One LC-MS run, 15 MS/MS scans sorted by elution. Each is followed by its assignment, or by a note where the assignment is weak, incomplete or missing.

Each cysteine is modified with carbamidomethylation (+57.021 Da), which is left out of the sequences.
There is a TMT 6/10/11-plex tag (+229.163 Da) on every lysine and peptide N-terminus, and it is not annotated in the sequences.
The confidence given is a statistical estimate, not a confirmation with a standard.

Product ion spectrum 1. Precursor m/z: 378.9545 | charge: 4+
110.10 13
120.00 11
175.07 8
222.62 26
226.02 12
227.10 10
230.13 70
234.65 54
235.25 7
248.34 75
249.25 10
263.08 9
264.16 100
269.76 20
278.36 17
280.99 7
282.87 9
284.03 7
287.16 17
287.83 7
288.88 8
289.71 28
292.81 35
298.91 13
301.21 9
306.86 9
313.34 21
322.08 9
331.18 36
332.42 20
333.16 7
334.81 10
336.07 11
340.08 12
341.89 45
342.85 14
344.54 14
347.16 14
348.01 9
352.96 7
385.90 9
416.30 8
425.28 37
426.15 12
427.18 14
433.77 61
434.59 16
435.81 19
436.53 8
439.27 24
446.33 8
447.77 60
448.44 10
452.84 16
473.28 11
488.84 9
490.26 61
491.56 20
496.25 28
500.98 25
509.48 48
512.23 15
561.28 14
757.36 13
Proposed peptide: EHFNHENK
Posterior probability: 0.70
Annotated peaks:
110.10 13 imm H
120.00 11 imm F
175.07 8 ?
222.62 26 ?
226.02 12 ?
227.10 10 ?
230.13 70 ?
234.65 54 ?
235.25 7 ?
248.34 75 ?
249.25 10 ?
263.08 9 ?
264.16 100 ?
269.76 20 ?
278.36 17 ?
280.99 7 ?
282.87 9 ?
284.03 7 ?
287.16 17 ?
287.83 7 ?
288.88 8 ?
289.71 28 ?
292.81 35 ?
298.91 13 ?
301.21 9 ?
306.86 9 ?
313.34 21 ?
322.08 9 ?
331.18 36 a1+
332.42 20 ?
333.16 7 ?
334.81 10 ?
336.07 11 ?
340.08 12 ?
341.89 45 b6+++
342.85 14 ?
344.54 14 ?
347.16 14 ?
348.01 9 ?
352.96 7 ?
385.90 9 ?
416.30 8 ?
425.28 37 ?
426.15 12 ?
427.18 14 ?
433.77 61 ?
434.59 16 ?
435.81 19 y5++
436.53 8 ?
439.27 24 ?
446.33 8 ?
447.77 60 b5++
448.44 10 ?
452.84 16 ?
473.28 11 y2-NH3+
488.84 9 ?
490.26 61 y2+
491.56 20 ?
496.25 28 b2+
500.98 25 ?
509.48 48 y6++
512.23 15 b6++
561.28 14 ?
757.36 13 b4+

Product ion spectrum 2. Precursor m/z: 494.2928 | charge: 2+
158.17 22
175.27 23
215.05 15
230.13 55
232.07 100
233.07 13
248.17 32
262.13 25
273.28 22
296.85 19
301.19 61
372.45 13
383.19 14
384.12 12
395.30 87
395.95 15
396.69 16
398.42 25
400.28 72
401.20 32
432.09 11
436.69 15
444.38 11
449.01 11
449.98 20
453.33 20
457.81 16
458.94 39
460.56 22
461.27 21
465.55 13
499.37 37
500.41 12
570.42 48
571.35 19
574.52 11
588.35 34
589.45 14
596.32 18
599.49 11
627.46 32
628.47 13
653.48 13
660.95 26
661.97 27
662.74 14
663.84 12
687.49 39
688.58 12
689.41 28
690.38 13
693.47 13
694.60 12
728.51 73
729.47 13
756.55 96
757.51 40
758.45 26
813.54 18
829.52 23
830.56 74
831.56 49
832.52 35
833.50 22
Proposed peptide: AVVAGEGR
Posterior probability: 0.90
Mods: only the fixed ones
Molecular formula: C39[13C]4H75N12[15N]O13
Calculated monoisotopic mass: 986.5712 Da
Intensity explained: 39%
Annotated peaks:
158.17 22 y1-NH3+
175.27 23 y1+
215.05 15 ?
230.13 55 ?
232.07 100 y2+
233.07 13 ?
248.17 32 ?
262.13 25 ?
273.28 22 a1+
296.85 19 ?
301.19 61 b1+
372.45 13 ?
383.19 14 ?
384.12 12 ?
395.30 87 ?
395.95 15 ?
396.69 16 ?
398.42 25 ?
400.28 72 b2+
401.20 32 ?
432.09 11 ?
436.69 15 ?
444.38 11 ?
449.01 11 ?
449.98 20 ?
453.33 20 ?
457.81 16 ?
458.94 39 ?
460.56 22 ?
461.27 21 ?
465.55 13 ?
499.37 37 b3+
500.41 12 b3+ M+1
570.42 48 b4+
571.35 19 ?
574.52 11 ?
588.35 34 y6+
589.45 14 y6+ M+1
596.32 18 ?
599.49 11 ?
627.46 32 b5+
628.47 13 b5+ M+1
653.48 13 ?
660.95 26 ?
661.97 27 ?
662.74 14 ?
663.84 12 ?
687.49 39 y7+
688.58 12 y7+ M+1
689.41 28 ?
690.38 13 ?
693.47 13 ?
694.60 12 ?
728.51 73 ?
729.47 13 ?
756.55 96 b6+
757.51 40 b6+ M+1
758.45 26 ?
813.54 18 b7+
829.52 23 ?
830.56 74 ?
831.56 49 ?
832.52 35 ?
833.50 22 ?

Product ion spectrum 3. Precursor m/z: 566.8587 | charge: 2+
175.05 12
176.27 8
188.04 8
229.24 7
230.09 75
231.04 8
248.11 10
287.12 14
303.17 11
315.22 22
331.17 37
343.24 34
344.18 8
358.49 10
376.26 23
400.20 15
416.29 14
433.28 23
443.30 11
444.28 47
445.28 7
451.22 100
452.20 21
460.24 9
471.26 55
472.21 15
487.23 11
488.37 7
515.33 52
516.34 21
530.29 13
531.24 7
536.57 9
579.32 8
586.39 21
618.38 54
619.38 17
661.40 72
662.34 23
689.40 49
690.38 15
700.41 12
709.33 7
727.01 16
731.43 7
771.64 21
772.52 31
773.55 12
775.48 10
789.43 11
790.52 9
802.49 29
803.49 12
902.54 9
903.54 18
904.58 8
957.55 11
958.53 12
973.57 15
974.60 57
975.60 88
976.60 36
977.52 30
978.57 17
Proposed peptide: TLAANGK
Posterior probability: 0.90
Mods: only the fixed ones
Molecular formula: C44[13C]8H91N11[15N]2O14
Calculated monoisotopic mass: 1131.7018 Da
Intensity explained: 31%
Annotated peaks:
175.05 12 ?
176.27 8 ?
188.04 8 ?
229.24 7 ?
230.09 75 ?
231.04 8 ?
248.11 10 ?
287.12 14 ?
303.17 11 a1+
315.22 22 ?
331.17 37 b1+
343.24 34 ?
344.18 8 ?
358.49 10 ?
376.26 23 y1+
400.20 15 ?
416.29 14 a2+ or y2-NH3+
433.28 23 y2+
443.30 11 ?
444.28 47 b2+
445.28 7 b2+ M+1
451.22 100 ?
452.20 21 ?
460.24 9 ?
471.26 55 ?
472.21 15 ?
487.23 11 ?
488.37 7 ?
515.33 52 b3+
516.34 21 b3+ M+1
530.29 13 y3-NH3+
531.24 7 ?
536.57 9 ?
579.32 8 ?
586.39 21 b4+
618.38 54 y4+
619.38 17 y4+ M+1
661.40 72 ?
662.34 23 ?
689.40 49 y5+
690.38 15 y5+ M+1
700.41 12 b5+
709.33 7 ?
727.01 16 ?
731.43 7 ?
771.64 21 ?
772.52 31 ?
773.55 12 ?
775.48 10 ?
789.43 11 ?
790.52 9 ?
802.49 29 y6+
803.49 12 y6+ M+1
902.54 9 ?
903.54 18 ?
904.58 8 ?
957.55 11 ?
958.53 12 ?
973.57 15 ?
974.60 57 ?
975.60 88 ?
976.60 36 ?
977.52 30 ?
978.57 17 ?

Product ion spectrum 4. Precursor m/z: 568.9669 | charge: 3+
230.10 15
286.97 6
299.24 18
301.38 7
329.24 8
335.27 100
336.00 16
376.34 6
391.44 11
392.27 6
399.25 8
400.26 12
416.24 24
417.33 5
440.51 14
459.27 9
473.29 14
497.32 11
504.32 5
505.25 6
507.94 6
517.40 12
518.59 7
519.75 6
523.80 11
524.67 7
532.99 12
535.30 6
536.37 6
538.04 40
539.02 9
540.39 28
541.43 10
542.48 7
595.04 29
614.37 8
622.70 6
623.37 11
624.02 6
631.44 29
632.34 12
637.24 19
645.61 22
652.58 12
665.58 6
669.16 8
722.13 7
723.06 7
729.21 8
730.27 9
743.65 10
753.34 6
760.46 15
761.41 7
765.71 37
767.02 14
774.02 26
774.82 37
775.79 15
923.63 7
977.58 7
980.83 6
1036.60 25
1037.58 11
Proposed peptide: ARPDLYENTPGSR
Posterior probability: 0.99
Mods: only the fixed ones
Molecular formula: C70[13C]4H118N21[15N]O24
Calculated monoisotopic mass: 1703.8794 Da
Intensity explained: 47%
Annotated peaks:
230.10 15 ?
286.97 6 ?
299.24 18 ?
301.38 7 b1+
329.24 8 ?
335.27 100 b4++
336.00 16 ?
376.34 6 ?
391.44 11 ?
392.27 6 ?
399.25 8 y4-NH3+
400.26 12 ?
416.24 24 y4+
417.33 5 y4+ M+1
440.51 14 ?
459.27 9 ?
473.29 14 b6++
497.32 11 ?
504.32 5 ?
505.25 6 ?
507.94 6 ?
517.40 12 y5+
518.59 7 ?
519.75 6 ?
523.80 11 ?
524.67 7 ?
532.99 12 ?
535.30 6 ?
536.37 6 b3-H2O+
538.04 40 b7++
539.02 9 ?
540.39 28 ?
541.43 10 ?
542.48 7 ?
595.04 29 b8++
614.37 8 y6-NH3+
622.70 6 ?
623.37 11 ?
624.02 6 ?
631.44 29 y6+
632.34 12 y6+ M+1
637.24 19 ?
645.61 22 b9++
652.58 12 ?
665.58 6 ?
669.16 8 ?
722.13 7 ?
723.06 7 ?
729.21 8 ?
730.27 9 ?
743.65 10 ?
753.34 6 ?
760.46 15 y7+
761.41 7 y7+ M+1
765.71 37 b12++
767.02 14 ?
774.02 26 ?
774.82 37 ?
775.79 15 ?
923.63 7 y8+
977.58 7 ?
980.83 6 ?
1036.60 25 y9+
1037.58 11 y9+ M+1

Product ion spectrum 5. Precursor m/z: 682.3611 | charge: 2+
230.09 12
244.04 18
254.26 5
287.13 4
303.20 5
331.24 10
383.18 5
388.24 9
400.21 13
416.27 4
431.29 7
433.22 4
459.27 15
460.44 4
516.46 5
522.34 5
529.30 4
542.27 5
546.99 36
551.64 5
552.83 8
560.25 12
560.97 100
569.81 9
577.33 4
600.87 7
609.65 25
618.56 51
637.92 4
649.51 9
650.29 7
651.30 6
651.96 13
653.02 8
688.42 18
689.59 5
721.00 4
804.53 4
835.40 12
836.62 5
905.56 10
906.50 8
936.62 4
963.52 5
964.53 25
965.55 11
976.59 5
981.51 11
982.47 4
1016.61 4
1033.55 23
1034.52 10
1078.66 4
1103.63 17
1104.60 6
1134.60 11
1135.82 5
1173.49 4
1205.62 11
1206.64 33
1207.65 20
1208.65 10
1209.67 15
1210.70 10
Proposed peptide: TGATQFERPQ
Posterior probability: 0.98
Mods: only the fixed ones
Molecular formula: C56[13C]4H95N16[15N]O19
Calculated monoisotopic mass: 1362.7095 Da
Intensity explained: 47%
Annotated peaks:
230.09 12 ?
244.04 18 y2+
254.26 5 ?
287.13 4 ?
303.20 5 a1+
331.24 10 b1+
383.18 5 y3-NH3+
388.24 9 b2+
400.21 13 y3+
416.27 4 ?
431.29 7 a3+
433.22 4 ?
459.27 15 b3+
460.44 4 b3+ M+1
516.46 5 ?
522.34 5 ?
529.30 4 y4+
542.27 5 b4-H2O+
546.99 36 ?
551.64 5 ?
552.83 8 ?
560.25 12 b4+
560.97 100 b8++
569.81 9 ?
577.33 4 ?
600.87 7 ?
609.65 25 ?
618.56 51 ?
637.92 4 ?
649.51 9 ?
650.29 7 ?
651.30 6 ?
651.96 13 ?
653.02 8 ?
688.42 18 b5+
689.59 5 b5+ M+1
721.00 4 ?
804.53 4 y6+
835.40 12 b6+
836.62 5 ?
905.56 10 y7+
906.50 8 ?
936.62 4 ?
963.52 5 ?
964.53 25 b7+
965.55 11 b7+ M+1
976.59 5 y8+
981.51 11 ?
982.47 4 ?
1016.61 4 ?
1033.55 23 y9+
1034.52 10 y9+ M+1
1078.66 4 ?
1103.63 17 b8-NH3+
1104.60 6 b8-NH3+ M+1
1134.60 11 ?
1135.82 5 ?
1173.49 4 ?
1205.62 11 ?
1206.64 33 ?
1207.65 20 ?
1208.65 10 ?
1209.67 15 ?
1210.70 10 ?

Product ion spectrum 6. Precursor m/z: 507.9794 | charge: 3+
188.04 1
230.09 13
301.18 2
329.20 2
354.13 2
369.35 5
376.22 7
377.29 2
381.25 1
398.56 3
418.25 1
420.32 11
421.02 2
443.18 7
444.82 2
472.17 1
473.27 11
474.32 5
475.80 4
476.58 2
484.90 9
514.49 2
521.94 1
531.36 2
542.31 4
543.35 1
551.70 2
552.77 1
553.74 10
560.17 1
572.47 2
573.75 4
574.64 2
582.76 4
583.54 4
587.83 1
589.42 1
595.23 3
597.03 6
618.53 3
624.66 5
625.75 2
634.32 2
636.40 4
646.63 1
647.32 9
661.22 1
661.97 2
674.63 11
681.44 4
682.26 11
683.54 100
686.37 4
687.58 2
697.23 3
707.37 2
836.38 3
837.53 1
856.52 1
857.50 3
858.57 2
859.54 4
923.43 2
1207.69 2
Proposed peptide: no peptide assigned

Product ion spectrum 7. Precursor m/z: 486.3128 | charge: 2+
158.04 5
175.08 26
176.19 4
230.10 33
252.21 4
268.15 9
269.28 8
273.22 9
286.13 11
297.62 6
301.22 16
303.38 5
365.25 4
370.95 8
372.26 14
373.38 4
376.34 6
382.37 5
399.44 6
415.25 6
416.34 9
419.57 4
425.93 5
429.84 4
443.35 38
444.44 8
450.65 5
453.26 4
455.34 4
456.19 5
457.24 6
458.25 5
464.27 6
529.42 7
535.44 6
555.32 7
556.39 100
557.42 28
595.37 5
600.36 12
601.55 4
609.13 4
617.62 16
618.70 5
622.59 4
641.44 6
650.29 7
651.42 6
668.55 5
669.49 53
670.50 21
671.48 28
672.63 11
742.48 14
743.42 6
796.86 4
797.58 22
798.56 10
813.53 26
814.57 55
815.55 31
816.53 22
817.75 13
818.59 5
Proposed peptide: AAALIQR
Posterior probability: 0.90
Mods: only the fixed ones
Molecular formula: C40[13C]4H79N12[15N]O11
Calculated monoisotopic mass: 970.6127 Da
Intensity explained: 53%
Annotated peaks:
158.04 5 ?
175.08 26 y1+
176.19 4 ?
230.10 33 ?
252.21 4 ?
268.15 9 ?
269.28 8 ?
273.22 9 a1+
286.13 11 y2-NH3+
297.62 6 ?
301.22 16 b1+
303.38 5 ?
365.25 4 ?
370.95 8 ?
372.26 14 b2+
373.38 4 b2+ M+1
376.34 6 ?
382.37 5 ?
399.44 6 ?
415.25 6 a3+
416.34 9 y3+
419.57 4 ?
425.93 5 ?
429.84 4 ?
443.35 38 b3+
444.44 8 b3+ M+1
450.65 5 ?
453.26 4 ?
455.34 4 ?
456.19 5 ?
457.24 6 ?
458.25 5 ?
464.27 6 ?
529.42 7 y4+
535.44 6 ?
555.32 7 ?
556.39 100 b4+
557.42 28 b4+ M+1
595.37 5 ?
600.36 12 y5+
601.55 4 y5+ M+1
609.13 4 ?
617.62 16 ?
618.70 5 ?
622.59 4 ?
641.44 6 a5+
650.29 7 ?
651.42 6 ?
668.55 5 ?
669.49 53 b5+
670.50 21 b5+ M+1
671.48 28 y6+
672.63 11 y6+ M+1
742.48 14 ?
743.42 6 ?
796.86 4 ?
797.58 22 b6+
798.56 10 b6+ M+1
813.53 26 ?
814.57 55 ?
815.55 31 ?
816.53 22 ?
817.75 13 ?
818.59 5 ?

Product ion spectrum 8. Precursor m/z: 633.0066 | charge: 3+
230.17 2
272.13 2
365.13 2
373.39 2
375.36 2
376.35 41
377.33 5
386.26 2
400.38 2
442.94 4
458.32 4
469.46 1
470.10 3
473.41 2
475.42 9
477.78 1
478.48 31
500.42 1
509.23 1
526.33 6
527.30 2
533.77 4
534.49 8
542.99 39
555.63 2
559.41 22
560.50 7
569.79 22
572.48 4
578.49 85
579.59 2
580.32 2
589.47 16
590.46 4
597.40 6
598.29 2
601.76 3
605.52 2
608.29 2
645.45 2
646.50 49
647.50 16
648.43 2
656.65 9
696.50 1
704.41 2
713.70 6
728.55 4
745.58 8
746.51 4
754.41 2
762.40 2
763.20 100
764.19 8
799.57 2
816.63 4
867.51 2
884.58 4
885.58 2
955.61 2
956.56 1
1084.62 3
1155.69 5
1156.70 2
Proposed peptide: no reliable match

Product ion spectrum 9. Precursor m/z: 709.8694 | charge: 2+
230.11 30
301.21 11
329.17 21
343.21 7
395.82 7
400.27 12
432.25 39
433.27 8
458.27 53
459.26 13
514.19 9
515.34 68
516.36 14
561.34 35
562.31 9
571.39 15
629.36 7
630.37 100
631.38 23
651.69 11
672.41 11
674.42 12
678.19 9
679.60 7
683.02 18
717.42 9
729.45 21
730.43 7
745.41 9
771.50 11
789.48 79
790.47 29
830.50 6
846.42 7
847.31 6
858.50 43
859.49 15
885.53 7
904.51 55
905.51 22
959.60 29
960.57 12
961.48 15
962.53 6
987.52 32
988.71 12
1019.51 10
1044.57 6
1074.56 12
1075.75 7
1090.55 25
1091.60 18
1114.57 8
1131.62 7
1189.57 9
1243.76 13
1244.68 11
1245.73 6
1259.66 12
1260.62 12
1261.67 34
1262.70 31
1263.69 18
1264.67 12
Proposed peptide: VADDVEEGSLR
Posterior probability: 0.99
Mods: only the fixed ones
Molecular formula: C56[13C]4H100N15[15N]O23
Calculated monoisotopic mass: 1417.7252 Da
Intensity explained: 63%
Annotated peaks:
230.11 30 ?
301.21 11 a1+
329.17 21 b1+
343.21 7 ?
395.82 7 ?
400.27 12 b2+
432.25 39 y4+
433.27 8 y4+ M+1
458.27 53 ?
459.26 13 ?
514.19 9 ?
515.34 68 b3+
516.36 14 b3+ M+1
561.34 35 y5+
562.31 9 y5+ M+1
571.39 15 ?
629.36 7 ?
630.37 100 b4+
631.38 23 b4+ M+1
651.69 11 ?
672.41 11 y6-H2O+
674.42 12 ?
678.19 9 ?
679.60 7 ?
683.02 18 ?
717.42 9 ?
729.45 21 b5+
730.43 7 b5+ M+1
745.41 9 ?
771.50 11 y7-H2O+
789.48 79 y7+
790.47 29 y7+ M+1
830.50 6 a6+
846.42 7 ?
847.31 6 ?
858.50 43 b6+
859.49 15 b6+ M+1
885.53 7 ?
904.51 55 y8+
905.51 22 y8+ M+1
959.60 29 ?
960.57 12 ?
961.48 15 ?
962.53 6 ?
987.52 32 b7+
988.71 12 b7+ M+1
1019.51 10 y9+
1044.57 6 b8+
1074.56 12 ?
1075.75 7 ?
1090.55 25 y10+
1091.60 18 y10+ M+1
1114.57 8 b9-NH3+
1131.62 7 b9+
1189.57 9 ?
1243.76 13 ?
1244.68 11 b10+
1245.73 6 b10+ M+1
1259.66 12 ?
1260.62 12 ?
1261.67 34 ?
1262.70 31 ?
1263.69 18 ?
1264.67 12 ?

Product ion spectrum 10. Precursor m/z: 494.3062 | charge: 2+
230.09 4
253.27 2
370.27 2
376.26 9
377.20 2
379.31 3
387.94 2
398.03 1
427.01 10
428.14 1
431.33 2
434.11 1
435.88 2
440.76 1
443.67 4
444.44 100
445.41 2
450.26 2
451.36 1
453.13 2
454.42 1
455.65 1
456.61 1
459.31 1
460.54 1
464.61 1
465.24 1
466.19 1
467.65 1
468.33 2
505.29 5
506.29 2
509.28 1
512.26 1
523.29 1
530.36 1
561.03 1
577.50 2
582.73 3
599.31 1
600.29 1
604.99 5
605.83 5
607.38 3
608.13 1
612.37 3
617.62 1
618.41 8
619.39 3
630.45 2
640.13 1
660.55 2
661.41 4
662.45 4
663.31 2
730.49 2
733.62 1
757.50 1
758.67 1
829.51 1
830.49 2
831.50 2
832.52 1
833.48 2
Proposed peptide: no peptide assigned

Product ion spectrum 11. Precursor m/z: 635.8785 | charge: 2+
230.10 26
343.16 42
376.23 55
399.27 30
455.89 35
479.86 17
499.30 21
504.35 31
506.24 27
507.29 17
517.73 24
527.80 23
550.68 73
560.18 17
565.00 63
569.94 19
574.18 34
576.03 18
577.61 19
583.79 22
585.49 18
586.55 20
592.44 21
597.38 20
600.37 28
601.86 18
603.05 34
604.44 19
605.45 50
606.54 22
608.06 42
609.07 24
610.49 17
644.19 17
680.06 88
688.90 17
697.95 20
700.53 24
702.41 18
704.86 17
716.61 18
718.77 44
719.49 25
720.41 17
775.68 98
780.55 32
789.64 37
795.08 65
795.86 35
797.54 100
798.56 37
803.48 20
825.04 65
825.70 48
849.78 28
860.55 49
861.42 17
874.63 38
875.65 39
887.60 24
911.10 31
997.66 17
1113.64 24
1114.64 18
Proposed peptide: unknown

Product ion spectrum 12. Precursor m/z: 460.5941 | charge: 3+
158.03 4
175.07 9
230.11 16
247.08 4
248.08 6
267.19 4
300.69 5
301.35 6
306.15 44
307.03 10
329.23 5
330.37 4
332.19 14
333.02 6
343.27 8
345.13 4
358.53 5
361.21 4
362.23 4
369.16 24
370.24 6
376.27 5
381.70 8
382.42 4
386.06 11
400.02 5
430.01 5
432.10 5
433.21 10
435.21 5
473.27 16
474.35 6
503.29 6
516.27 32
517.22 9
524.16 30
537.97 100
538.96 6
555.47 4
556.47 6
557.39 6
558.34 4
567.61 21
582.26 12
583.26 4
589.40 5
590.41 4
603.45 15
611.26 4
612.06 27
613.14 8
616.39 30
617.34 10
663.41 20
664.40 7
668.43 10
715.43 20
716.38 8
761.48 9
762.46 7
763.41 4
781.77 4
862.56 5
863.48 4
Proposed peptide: LREGLFEMR
Posterior probability: 0.85
Mods: only the fixed ones
Molecular formula: C58[13C]4H103N16[15N]O16S
Calculated monoisotopic mass: 1378.7594 Da
Intensity explained: 30%
Annotated peaks:
158.03 4 ?
175.07 9 y1+
230.11 16 ?
247.08 4 ?
248.08 6 ?
267.19 4 ?
300.69 5 ?
301.35 6 ?
306.15 44 y2+
307.03 10 ?
329.23 5 ?
330.37 4 ?
332.19 14 ?
333.02 6 ?
343.27 8 b1+ or b4++
345.13 4 ?
358.53 5 ?
361.21 4 ?
362.23 4 ?
369.16 24 ?
370.24 6 ?
376.27 5 ?
381.70 8 ?
382.42 4 ?
386.06 11 ?
400.02 5 ?
430.01 5 ?
432.10 5 ?
433.21 10 ?
435.21 5 y3+
473.27 16 b6++
474.35 6 ?
503.29 6 ?
516.27 32 ?
517.22 9 ?
524.16 30 ?
537.97 100 b7++
538.96 6 ?
555.47 4 ?
556.47 6 ?
557.39 6 ?
558.34 4 ?
567.61 21 ?
582.26 12 y4+
583.26 4 y4+ M+1
589.40 5 ?
590.41 4 ?
603.45 15 b8++
611.26 4 ?
612.06 27 ?
613.14 8 ?
616.39 30 ?
617.34 10 ?
663.41 20 ?
664.40 7 ?
668.43 10 ?
715.43 20 ?
716.38 8 ?
761.48 9 ?
762.46 7 ?
763.41 4 ?
781.77 4 ?
862.56 5 ?
863.48 4 ?

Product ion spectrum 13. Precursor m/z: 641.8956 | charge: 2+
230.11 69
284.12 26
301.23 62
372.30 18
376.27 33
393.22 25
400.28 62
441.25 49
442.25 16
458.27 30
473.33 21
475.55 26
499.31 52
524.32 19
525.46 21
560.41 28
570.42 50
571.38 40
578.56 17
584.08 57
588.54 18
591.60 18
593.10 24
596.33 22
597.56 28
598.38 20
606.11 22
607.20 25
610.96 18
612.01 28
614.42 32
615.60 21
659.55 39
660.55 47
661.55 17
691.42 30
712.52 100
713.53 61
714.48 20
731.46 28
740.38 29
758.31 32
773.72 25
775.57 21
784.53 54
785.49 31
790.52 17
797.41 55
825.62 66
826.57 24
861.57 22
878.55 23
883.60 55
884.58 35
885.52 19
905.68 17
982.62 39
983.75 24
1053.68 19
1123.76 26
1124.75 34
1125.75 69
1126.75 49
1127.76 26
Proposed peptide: AVVAAALPWR
Posterior probability: 0.90
Mods: only the fixed ones
Molecular formula: C58[13C]4H100N15[15N]O13
Calculated monoisotopic mass: 1281.7760 Da
Intensity explained: 34%
Annotated peaks:
230.11 69 ?
284.12 26 ?
301.23 62 b1+
372.30 18 a2+
376.27 33 ?
393.22 25 ?
400.28 62 b2+
441.25 49 ?
442.25 16 ?
458.27 30 y3+
473.33 21 ?
475.55 26 ?
499.31 52 b3+
524.32 19 ?
525.46 21 ?
560.41 28 ?
570.42 50 b4+
571.38 40 y4+
578.56 17 ?
584.08 57 ?
588.54 18 ?
591.60 18 ?
593.10 24 ?
596.33 22 ?
597.56 28 ?
598.38 20 ?
606.11 22 ?
607.20 25 ?
610.96 18 ?
612.01 28 ?
614.42 32 ?
615.60 21 ?
659.55 39 ?
660.55 47 ?
661.55 17 ?
691.42 30 ?
712.52 100 b6+
713.53 61 ?
714.48 20 ?
731.46 28 ?
740.38 29 ?
758.31 32 ?
773.72 25 ?
775.57 21 ?
784.53 54 y7+
785.49 31 y7+ M+1
790.52 17 ?
797.41 55 ?
825.62 66 b7+
826.57 24 b7+ M+1
861.57 22 ?
878.55 23 ?
883.60 55 y8+
884.58 35 y8+ M+1
885.52 19 ?
905.68 17 ?
982.62 39 y9+
983.75 24 y9+ M+1
1053.68 19 ?
1123.76 26 ?
1124.75 34 ?
1125.75 69 ?
1126.75 49 ?
1127.76 26 ?

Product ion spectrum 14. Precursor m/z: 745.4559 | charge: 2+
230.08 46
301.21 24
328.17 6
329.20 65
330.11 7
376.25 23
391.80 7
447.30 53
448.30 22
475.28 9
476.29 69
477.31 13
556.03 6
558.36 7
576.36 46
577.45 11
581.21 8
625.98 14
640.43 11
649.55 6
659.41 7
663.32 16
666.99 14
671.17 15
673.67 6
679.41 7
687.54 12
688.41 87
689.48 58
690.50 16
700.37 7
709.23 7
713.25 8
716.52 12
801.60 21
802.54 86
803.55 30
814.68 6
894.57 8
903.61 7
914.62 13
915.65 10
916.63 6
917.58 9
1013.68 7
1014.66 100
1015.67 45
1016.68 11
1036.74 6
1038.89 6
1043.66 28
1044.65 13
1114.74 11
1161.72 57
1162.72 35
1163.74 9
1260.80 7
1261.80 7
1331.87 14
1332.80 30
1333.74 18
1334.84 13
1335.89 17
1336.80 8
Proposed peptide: VFPDLIEAK
Posterior probability: 0.99
Mods: only the fixed ones
Molecular formula: C65[13C]8H118N12[15N]2O18
Calculated monoisotopic mass: 1488.8958 Da
Intensity explained: 68%
Annotated peaks:
230.08 46 ?
301.21 24 a1+
328.17 6 ?
329.20 65 b1+
330.11 7 ?
376.25 23 y1+
391.80 7 ?
447.30 53 y2+
448.30 22 ?
475.28 9 ?
476.29 69 b2+
477.31 13 b2+ M+1
556.03 6 ?
558.36 7 y3-H2O+
576.36 46 y3+
577.45 11 y3+ M+1
581.21 8 ?
625.98 14 ?
640.43 11 ?
649.55 6 ?
659.41 7 ?
663.32 16 ?
666.99 14 ?
671.17 15 ?
673.67 6 ?
679.41 7 ?
687.54 12 ?
688.41 87 b4+
689.48 58 y4+
690.50 16 y4+ M+1
700.37 7 ?
709.23 7 ?
713.25 8 ?
716.52 12 ?
801.60 21 b5+
802.54 86 y5+
803.55 30 y5+ M+1
814.68 6 ?
894.57 8 ?
903.61 7 ?
914.62 13 b6+
915.65 10 b6+ M+1
916.63 6 ?
917.58 9 y6+
1013.68 7 ?
1014.66 100 y7+
1015.67 45 y7+ M+1
1016.68 11 ?
1036.74 6 ?
1038.89 6 ?
1043.66 28 b7+
1044.65 13 b7+ M+1
1114.74 11 b8+
1161.72 57 y8+
1162.72 35 y8+ M+1
1163.74 9 ?
1260.80 7 ?
1261.80 7 ?
1331.87 14 ?
1332.80 30 ?
1333.74 18 ?
1334.84 13 ?
1335.89 17 ?
1336.80 8 ?

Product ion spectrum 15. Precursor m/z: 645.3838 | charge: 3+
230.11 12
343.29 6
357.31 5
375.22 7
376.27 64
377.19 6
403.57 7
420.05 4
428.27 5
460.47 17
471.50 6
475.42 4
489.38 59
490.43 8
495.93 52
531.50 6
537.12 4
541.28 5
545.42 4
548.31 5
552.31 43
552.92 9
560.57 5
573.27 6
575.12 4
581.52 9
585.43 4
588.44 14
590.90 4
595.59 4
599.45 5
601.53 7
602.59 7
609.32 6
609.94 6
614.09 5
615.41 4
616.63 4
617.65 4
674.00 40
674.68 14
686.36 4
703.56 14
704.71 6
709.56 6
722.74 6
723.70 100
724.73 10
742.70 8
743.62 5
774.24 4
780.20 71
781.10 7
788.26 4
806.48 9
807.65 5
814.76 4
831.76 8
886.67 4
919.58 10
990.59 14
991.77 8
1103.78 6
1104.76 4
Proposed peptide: NAEYVLALQDVLK
Posterior probability: 0.99
Mods: only the fixed ones
Molecular formula: C83[13C]8H150N18[15N]2O25
Calculated monoisotopic mass: 1933.1290 Da
Intensity explained: 69%
Annotated peaks:
230.11 12 ?
343.29 6 ?
357.31 5 ?
375.22 7 ?
376.27 64 y1+
377.19 6 y1+ M+1
403.57 7 ?
420.05 4 ?
428.27 5 ?
460.47 17 b6++
471.50 6 ?
475.42 4 ?
489.38 59 y2+
490.43 8 y2+ M+1
495.93 52 b7++
531.50 6 ?
537.12 4 ?
541.28 5 ?
545.42 4 ?
548.31 5 ?
552.31 43 b8++
552.92 9 ?
560.57 5 ?
573.27 6 ?
575.12 4 ?
581.52 9 ?
585.43 4 ?
588.44 14 y3+
590.90 4 ?
595.59 4 ?
599.45 5 ?
601.53 7 ?
602.59 7 ?
609.32 6 ?
609.94 6 ?
614.09 5 ?
615.41 4 ?
616.63 4 ?
617.65 4 ?
674.00 40 b10++
674.68 14 ?
686.36 4 ?
703.56 14 y4+
704.71 6 y4+ M+1
709.56 6 ?
722.74 6 ?
723.70 100 b11++
724.73 10 ?
742.70 8 ?
743.62 5 ?
774.24 4 ?
780.20 71 b12++
781.10 7 ?
788.26 4 ?
806.48 9 b5+
807.65 5 b5+ M+1
814.76 4 ?
831.76 8 y5+
886.67 4 ?
919.58 10 b6+
990.59 14 b7+
991.77 8 b7+ M+1
1103.78 6 b8+
1104.76 4 b8+ M+1

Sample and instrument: In terms of species, the sample is from Pelagomonas calceolata. Recorded for this sample: strain: CCMP1756; material: cells; medium: Aquil synthetic seawater; mixed conditions: iron replete, deplete and resupply at high and low light, day and night, plus pooled reference; fraction: 4. Proteolysis was carried out with trypsin. Acquisition details: instrument LTQ Orbitrap Velos, fragmentation CID. MS2 resolution: low (0.5 m/z tolerance).